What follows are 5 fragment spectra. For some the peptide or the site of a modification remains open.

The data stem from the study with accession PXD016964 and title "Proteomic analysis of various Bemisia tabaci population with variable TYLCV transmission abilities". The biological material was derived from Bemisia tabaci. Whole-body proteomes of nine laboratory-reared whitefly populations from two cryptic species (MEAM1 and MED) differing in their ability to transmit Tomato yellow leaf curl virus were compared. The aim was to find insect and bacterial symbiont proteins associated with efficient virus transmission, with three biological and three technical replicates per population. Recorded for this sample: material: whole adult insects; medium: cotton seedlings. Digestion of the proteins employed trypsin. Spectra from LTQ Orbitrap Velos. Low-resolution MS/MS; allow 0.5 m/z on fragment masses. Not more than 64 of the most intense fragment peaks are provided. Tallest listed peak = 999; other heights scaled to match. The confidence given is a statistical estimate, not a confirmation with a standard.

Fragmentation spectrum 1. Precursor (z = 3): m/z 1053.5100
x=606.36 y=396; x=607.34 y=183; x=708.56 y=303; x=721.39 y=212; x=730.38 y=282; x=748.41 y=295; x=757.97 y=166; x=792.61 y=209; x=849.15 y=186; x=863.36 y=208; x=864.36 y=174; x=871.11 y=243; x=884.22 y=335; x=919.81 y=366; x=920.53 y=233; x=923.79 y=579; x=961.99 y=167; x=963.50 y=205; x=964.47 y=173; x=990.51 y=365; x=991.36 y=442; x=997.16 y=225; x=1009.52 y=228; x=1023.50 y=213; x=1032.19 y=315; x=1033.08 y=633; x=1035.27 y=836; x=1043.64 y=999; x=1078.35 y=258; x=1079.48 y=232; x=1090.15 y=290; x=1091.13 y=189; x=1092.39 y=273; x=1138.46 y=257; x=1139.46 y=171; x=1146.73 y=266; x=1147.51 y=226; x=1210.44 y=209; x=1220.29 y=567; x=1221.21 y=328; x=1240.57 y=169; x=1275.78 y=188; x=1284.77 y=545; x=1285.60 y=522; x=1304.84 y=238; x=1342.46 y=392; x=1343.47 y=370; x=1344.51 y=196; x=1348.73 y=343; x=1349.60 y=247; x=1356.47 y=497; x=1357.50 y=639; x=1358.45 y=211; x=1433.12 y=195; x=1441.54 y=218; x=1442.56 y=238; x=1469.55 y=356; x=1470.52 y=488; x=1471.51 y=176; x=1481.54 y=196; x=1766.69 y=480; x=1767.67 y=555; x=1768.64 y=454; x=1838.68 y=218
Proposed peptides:
  SVSDAKEFIDAHDVSIVGFFKDAESENAK via the M+3 peak (99%)
Fragment matches:
x=606.36 y=396 (?); x=607.34 y=183 (?); x=708.56 y=303 (b13^2+); x=721.39 y=212 (?); x=730.38 y=282 (?); x=748.41 y=295 (y7); x=757.97 y=166 (b14^2+); x=792.61 y=209 (?); x=849.15 y=186 (?); x=863.36 y=208 (y8); x=864.36 y=174 (?); x=871.11 y=243 (y16^2+); x=884.22 y=335 (?); x=919.81 y=366 (?); x=920.53 y=233 (?); x=923.79 y=579 (?); x=961.99 y=167 (?); x=963.50 y=205 (?); x=964.47 y=173 (?); x=990.51 y=365 (y27^3+); x=991.36 y=442 (y9); x=997.16 y=225 (y18^2+); x=1009.52 y=228 (b19^2+); x=1023.50 y=213 (y19-H2O^2+ or y28^3+); x=1032.19 y=315 (y19^2+); x=1033.08 y=633 (?); x=1035.27 y=836 (?); x=1043.64 y=999 (?); x=1078.35 y=258 (?); x=1079.48 y=232 (?); x=1090.15 y=290 (y20^2+); x=1091.13 y=189 (?); x=1092.39 y=273 (b10); x=1138.46 y=257 (y10); x=1139.46 y=171 (y10 13C); x=1146.73 y=266 (y21^2+); x=1147.51 y=226 (?); x=1210.44 y=209 (?); x=1220.29 y=567 (y22^2+); x=1221.21 y=328 (?); x=1240.57 y=169 (b23^2+); x=1275.78 y=188 (y23-H2O^2+); x=1284.77 y=545 (y23^2+); x=1285.60 y=522 (?); x=1304.84 y=238 (b24^2+); x=1342.46 y=392 (y12); x=1343.47 y=370 (y12 13C); x=1344.51 y=196 (?); x=1348.73 y=343 (y24^2+); x=1349.60 y=247 (?); x=1356.47 y=497 (?); x=1357.50 y=639 (?); x=1358.45 y=211 (?); x=1433.12 y=195 (?); x=1441.54 y=218 (y13); x=1442.56 y=238 (y13 13C); x=1469.55 y=356 (b27^2+); x=1470.52 y=488 (?); x=1471.51 y=176 (?); x=1481.54 y=196 (?); x=1766.69 y=480 (?); x=1767.67 y=555 (?); x=1768.64 y=454 (?); x=1838.68 y=218 (?)

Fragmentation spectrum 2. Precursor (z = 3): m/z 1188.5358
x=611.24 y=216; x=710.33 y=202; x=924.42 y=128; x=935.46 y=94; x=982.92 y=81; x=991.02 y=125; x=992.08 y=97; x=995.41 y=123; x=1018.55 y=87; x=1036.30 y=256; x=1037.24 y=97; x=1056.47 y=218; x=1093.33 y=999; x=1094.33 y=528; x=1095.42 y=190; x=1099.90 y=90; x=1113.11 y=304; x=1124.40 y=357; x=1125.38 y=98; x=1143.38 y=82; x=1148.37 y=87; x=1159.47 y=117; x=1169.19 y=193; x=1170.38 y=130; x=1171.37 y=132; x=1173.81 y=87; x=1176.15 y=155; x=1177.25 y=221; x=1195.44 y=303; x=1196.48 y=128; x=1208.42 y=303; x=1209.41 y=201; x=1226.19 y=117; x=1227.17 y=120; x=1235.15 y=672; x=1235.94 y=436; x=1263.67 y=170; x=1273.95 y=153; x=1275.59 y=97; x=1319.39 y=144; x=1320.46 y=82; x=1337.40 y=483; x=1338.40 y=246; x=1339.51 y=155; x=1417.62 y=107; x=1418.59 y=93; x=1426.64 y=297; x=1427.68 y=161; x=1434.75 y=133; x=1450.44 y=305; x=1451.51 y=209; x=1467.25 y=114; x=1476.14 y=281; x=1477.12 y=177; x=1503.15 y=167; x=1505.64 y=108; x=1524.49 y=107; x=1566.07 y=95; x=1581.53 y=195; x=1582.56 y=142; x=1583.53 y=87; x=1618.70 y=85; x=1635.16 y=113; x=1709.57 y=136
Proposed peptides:
  DLVGATHTEAEAKAEAEEQMIEDGPNDVGEMFK via the M+2 peak (98%)
Fragment matches:
x=611.24 y=216 (y5); x=710.33 y=202 (y6); x=924.42 y=128 (b9); x=935.46 y=94 (?); x=982.92 y=81 (?); x=991.02 y=125 (b19^2+); x=992.08 y=97 (?); x=995.41 y=123 (b10); x=1018.55 y=87 (?); x=1036.30 y=256 (y9); x=1037.24 y=97 (y9 13C); x=1056.47 y=218 (b20^2+); x=1093.33 y=999 (y10); x=1094.33 y=528 (y10 13C); x=1095.42 y=190 (?); x=1099.90 y=90 (?); x=1113.11 y=304 (b21^2+); x=1124.40 y=357 (b11); x=1125.38 y=98 (b11 13C); x=1143.38 y=82 (?); x=1148.37 y=87 (?); x=1159.47 y=117 (?); x=1169.19 y=193 (?); x=1170.38 y=130 (?); x=1171.37 y=132 (?); x=1173.81 y=87 (?); x=1176.15 y=155 (?); x=1177.25 y=221 (?); x=1195.44 y=303 (b12); x=1196.48 y=128 (b12 13C); x=1208.42 y=303 (y11); x=1209.41 y=201 (y11 13C); x=1226.19 y=117 (?); x=1227.17 y=120 (?); x=1235.15 y=672 (b23^2+); x=1235.94 y=436 (?); x=1263.67 y=170 (b24^2+); x=1273.95 y=153 (?); x=1275.59 y=97 (?); x=1319.39 y=144 (y12-H2O or y24^2+); x=1320.46 y=82 (?); x=1337.40 y=483 (y12); x=1338.40 y=246 (y12 13C); x=1339.51 y=155 (?); x=1417.62 y=107 (b27-H2O^2+); x=1418.59 y=93 (?); x=1426.64 y=297 (b27^2+); x=1427.68 y=161 (?); x=1434.75 y=133 (y26^2+); x=1450.44 y=305 (y13); x=1451.51 y=209 (y13 13C); x=1467.25 y=114 (b28-H2O^2+); x=1476.14 y=281 (b28^2+); x=1477.12 y=177 (?); x=1503.15 y=167 (y27^2+); x=1505.64 y=108 (b15-H2O); x=1524.49 y=107 (?); x=1566.07 y=95 (?); x=1581.53 y=195 (y14); x=1582.56 y=142 (y14 13C); x=1583.53 y=87 (?); x=1618.70 y=85 (?); x=1635.16 y=113 (?); x=1709.57 y=136 (y15)

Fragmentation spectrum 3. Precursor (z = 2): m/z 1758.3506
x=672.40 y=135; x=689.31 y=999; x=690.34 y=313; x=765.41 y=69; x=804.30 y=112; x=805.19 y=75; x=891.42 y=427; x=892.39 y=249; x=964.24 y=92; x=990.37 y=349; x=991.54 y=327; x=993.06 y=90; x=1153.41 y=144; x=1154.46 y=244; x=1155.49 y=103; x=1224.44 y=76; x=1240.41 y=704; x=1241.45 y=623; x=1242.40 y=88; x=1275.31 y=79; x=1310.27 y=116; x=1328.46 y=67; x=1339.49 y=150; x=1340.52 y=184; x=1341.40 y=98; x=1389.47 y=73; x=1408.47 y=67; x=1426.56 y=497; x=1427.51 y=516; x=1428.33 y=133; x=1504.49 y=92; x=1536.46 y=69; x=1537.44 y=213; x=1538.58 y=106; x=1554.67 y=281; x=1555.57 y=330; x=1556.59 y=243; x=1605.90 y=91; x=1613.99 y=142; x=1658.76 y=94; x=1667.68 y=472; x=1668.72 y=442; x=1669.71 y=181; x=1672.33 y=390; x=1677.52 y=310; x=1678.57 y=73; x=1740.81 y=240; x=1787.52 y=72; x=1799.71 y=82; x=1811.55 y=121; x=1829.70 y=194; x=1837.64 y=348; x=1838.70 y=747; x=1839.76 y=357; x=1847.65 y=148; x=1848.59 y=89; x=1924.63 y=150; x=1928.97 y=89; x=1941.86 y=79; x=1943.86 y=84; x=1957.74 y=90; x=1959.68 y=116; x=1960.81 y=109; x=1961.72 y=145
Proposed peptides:
  TADGITQ(+0.98)GGYSYIDAYGLLQSVSYVSDPVNGFR via the M+1 peak (55%)
  TADGITQGGYSYIDAYGLLQSVSYVSDPVNGFR via the M+2 peak (25%)
  TADGITQGGYSYIDAYGLLQSVSYVSDPVN(+0.98)GFR via the M+1 peak (5%)
Either deamidation, or the instrument picked a heavier isotope.
Fragment matches for the leading candidate:
x=672.40 y=135 (?); x=689.31 y=999 (y6); x=690.34 y=313 (y6 13C); x=765.41 y=69 (?); x=804.30 y=112 (y7); x=805.19 y=75 (y7 13C); x=891.42 y=427 (y8); x=892.39 y=249 (y8 13C); x=964.24 y=92 (?); x=990.37 y=349 (y9); x=991.54 y=327 (?); x=993.06 y=90 (?); x=1153.41 y=144 (y10); x=1154.46 y=244 (?); x=1155.49 y=103 (?); x=1224.44 y=76 (?); x=1240.41 y=704 (y11); x=1241.45 y=623 (y11 13C); x=1242.40 y=88 (?); x=1275.31 y=79 (y23^2+); x=1310.27 y=116 (?); x=1328.46 y=67 (b13); x=1339.49 y=150 (y12); x=1340.52 y=184 (?); x=1341.40 y=98 (?); x=1389.47 y=73 (?); x=1408.47 y=67 (y13-H2O); x=1426.56 y=497 (y13); x=1427.51 y=516 (y13 13C); x=1428.33 y=133 (?); x=1504.49 y=92 (?); x=1536.46 y=69 (y14-H2O); x=1537.44 y=213 (?); x=1538.58 y=106 (?); x=1554.67 y=281 (y14); x=1555.57 y=330 (y14 13C); x=1556.59 y=243 (?); x=1605.90 y=91 (?); x=1613.99 y=142 (?); x=1658.76 y=94 (?); x=1667.68 y=472 (y15); x=1668.72 y=442 (y15 13C); x=1669.71 y=181 (?); x=1672.33 y=390 (?); x=1677.52 y=310 (b16); x=1678.57 y=73 (b16 13C); x=1740.81 y=240 (?); x=1787.52 y=72 (?); x=1799.71 y=82 (?); x=1811.55 y=121 (?); x=1829.70 y=194 (b18-H2O); x=1837.64 y=348 (y17); x=1838.70 y=747 (?); x=1839.76 y=357 (?); x=1847.65 y=148 (b18); x=1848.59 y=89 (b18 13C); x=1924.63 y=150 (?); x=1928.97 y=89 (?); x=1941.86 y=79 (?); x=1943.86 y=84 (b19-NH3); x=1957.74 y=90 (?); x=1959.68 y=116 (?); x=1960.81 y=109 (?); x=1961.72 y=145 (?)

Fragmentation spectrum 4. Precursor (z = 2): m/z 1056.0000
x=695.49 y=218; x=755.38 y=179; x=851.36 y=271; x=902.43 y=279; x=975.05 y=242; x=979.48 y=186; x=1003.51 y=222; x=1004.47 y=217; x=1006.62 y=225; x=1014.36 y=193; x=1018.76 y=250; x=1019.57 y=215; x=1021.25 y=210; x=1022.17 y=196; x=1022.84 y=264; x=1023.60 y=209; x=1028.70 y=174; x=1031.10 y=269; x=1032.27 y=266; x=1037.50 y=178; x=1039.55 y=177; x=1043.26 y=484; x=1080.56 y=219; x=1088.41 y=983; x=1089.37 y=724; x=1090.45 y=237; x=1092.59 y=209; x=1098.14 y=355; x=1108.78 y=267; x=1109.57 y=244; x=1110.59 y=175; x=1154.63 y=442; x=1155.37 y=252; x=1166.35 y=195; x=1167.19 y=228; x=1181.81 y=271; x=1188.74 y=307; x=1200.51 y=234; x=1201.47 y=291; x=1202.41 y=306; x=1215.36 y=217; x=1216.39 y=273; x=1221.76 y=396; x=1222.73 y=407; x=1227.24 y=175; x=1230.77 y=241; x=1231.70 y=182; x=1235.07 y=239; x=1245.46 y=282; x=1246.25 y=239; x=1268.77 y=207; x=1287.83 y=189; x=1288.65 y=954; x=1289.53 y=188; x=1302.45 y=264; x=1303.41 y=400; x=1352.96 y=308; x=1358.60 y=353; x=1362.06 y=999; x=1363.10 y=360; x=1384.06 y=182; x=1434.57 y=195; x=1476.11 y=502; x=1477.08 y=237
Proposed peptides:
  LNFMGLMTIGEFGYDWSK via the M+2 peak (80%)
Fragment matches:
x=695.49 y=218 (?); x=755.38 y=179 (y6); x=851.36 y=271 (?); x=902.43 y=279 (y7); x=975.05 y=242 (?); x=979.48 y=186 (?); x=1003.51 y=222 (b9-H2O); x=1004.47 y=217 (?); x=1006.62 y=225 (?); x=1014.36 y=193 (y8-NH3); x=1018.76 y=250 (?); x=1019.57 y=215 (?); x=1021.25 y=210 (?); x=1022.17 y=196 (?); x=1022.84 y=264 (?); x=1023.60 y=209 (?); x=1028.70 y=174 (?); x=1031.10 y=269 (?); x=1032.27 y=266 (?); x=1037.50 y=178 (?); x=1039.55 y=177 (?); x=1043.26 y=484 (?); x=1080.56 y=219 (?); x=1088.41 y=983 (y9); x=1089.37 y=724 (y9 13C); x=1090.45 y=237 (?); x=1092.59 y=209 (?); x=1098.14 y=355 (?); x=1108.78 y=267 (?); x=1109.57 y=244 (?); x=1110.59 y=175 (?); x=1154.63 y=442 (?); x=1155.37 y=252 (?); x=1166.35 y=195 (?); x=1167.19 y=228 (?); x=1181.81 y=271 (?); x=1188.74 y=307 (?); x=1200.51 y=234 (?); x=1201.47 y=291 (y10); x=1202.41 y=306 (?); x=1215.36 y=217 (?); x=1216.39 y=273 (?); x=1221.76 y=396 (?); x=1222.73 y=407 (?); x=1227.24 y=175 (?); x=1230.77 y=241 (?); x=1231.70 y=182 (?); x=1235.07 y=239 (?); x=1245.46 y=282 (?); x=1246.25 y=239 (?); x=1268.77 y=207 (?); x=1287.83 y=189 (?); x=1288.65 y=954 (?); x=1289.53 y=188 (?); x=1302.45 y=264 (y11); x=1303.41 y=400 (?); x=1352.96 y=308 (?); x=1358.60 y=353 (?); x=1362.06 y=999 (?); x=1363.10 y=360 (?); x=1384.06 y=182 (?); x=1434.57 y=195 (?); x=1476.11 y=502 (?); x=1477.08 y=237 (?)

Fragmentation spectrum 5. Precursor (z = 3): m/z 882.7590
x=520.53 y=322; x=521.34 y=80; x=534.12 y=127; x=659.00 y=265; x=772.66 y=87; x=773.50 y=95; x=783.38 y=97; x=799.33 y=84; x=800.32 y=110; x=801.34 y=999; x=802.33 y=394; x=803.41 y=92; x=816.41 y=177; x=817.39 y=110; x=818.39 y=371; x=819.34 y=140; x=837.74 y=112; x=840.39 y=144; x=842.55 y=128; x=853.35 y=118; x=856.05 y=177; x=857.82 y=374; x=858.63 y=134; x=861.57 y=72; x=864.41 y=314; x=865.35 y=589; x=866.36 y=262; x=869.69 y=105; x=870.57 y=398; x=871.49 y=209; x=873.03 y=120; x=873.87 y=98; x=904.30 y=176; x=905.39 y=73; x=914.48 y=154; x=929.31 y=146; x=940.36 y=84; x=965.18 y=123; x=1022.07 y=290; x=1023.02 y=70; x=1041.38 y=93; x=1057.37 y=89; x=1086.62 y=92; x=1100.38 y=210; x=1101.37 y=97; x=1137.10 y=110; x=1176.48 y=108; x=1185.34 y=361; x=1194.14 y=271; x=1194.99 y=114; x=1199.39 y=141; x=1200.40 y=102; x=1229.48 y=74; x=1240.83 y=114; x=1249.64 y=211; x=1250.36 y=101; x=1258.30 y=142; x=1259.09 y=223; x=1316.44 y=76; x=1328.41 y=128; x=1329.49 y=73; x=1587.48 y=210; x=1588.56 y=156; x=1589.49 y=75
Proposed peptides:
  KENTENTSPVVESGDQKPAVEEEK via the M+2 peak (98%)
Fragment matches:
x=520.53 y=322 (?); x=521.34 y=80 (?); x=534.12 y=127 (y4); x=659.00 y=265 (y12^2+); x=772.66 y=87 (y14^2+); x=773.50 y=95 (?); x=783.38 y=97 (?); x=799.33 y=84 (b7-H2O); x=800.32 y=110 (?); x=801.34 y=999 (y7); x=802.33 y=394 (y7 13C); x=803.41 y=92 (?); x=816.41 y=177 (?); x=817.39 y=110 (?); x=818.39 y=371 (?); x=819.34 y=140 (?); x=837.74 y=112 (?); x=840.39 y=144 (?); x=842.55 y=128 (?); x=853.35 y=118 (?); x=856.05 y=177 (?); x=857.82 y=374 (?); x=858.63 y=134 (?); x=861.57 y=72 (?); x=864.41 y=314 (?); x=865.35 y=589 (?); x=866.36 y=262 (?); x=869.69 y=105 (?); x=870.57 y=398 (y16^2+); x=871.49 y=209 (?); x=873.03 y=120 (?); x=873.87 y=98 (?); x=904.30 y=176 (b8); x=905.39 y=73 (?); x=914.48 y=154 (y17^2+); x=929.31 y=146 (y8); x=940.36 y=84 (?); x=965.18 y=123 (y18^2+); x=1022.07 y=290 (y19^2+); x=1023.02 y=70 (?); x=1041.38 y=93 (?); x=1057.37 y=89 (y9); x=1086.62 y=92 (y20^2+); x=1100.38 y=210 (b10); x=1101.37 y=97 (b10 13C); x=1137.10 y=110 (y21^2+); x=1176.48 y=108 (?); x=1185.34 y=361 (b22^2+); x=1194.14 y=271 (y22^2+); x=1194.99 y=114 (?); x=1199.39 y=141 (b11); x=1200.40 y=102 (b11 13C); x=1229.48 y=74 (y11); x=1240.83 y=114 (?); x=1249.64 y=211 (b23^2+ or y23-H2O^2+); x=1250.36 y=101 (?); x=1258.30 y=142 (?); x=1259.09 y=223 (?); x=1316.44 y=76 (y12); x=1328.41 y=128 (b12); x=1329.49 y=73 (b12 13C); x=1587.48 y=210 (b15); x=1588.56 y=156 (b15 13C); x=1589.49 y=75 (?)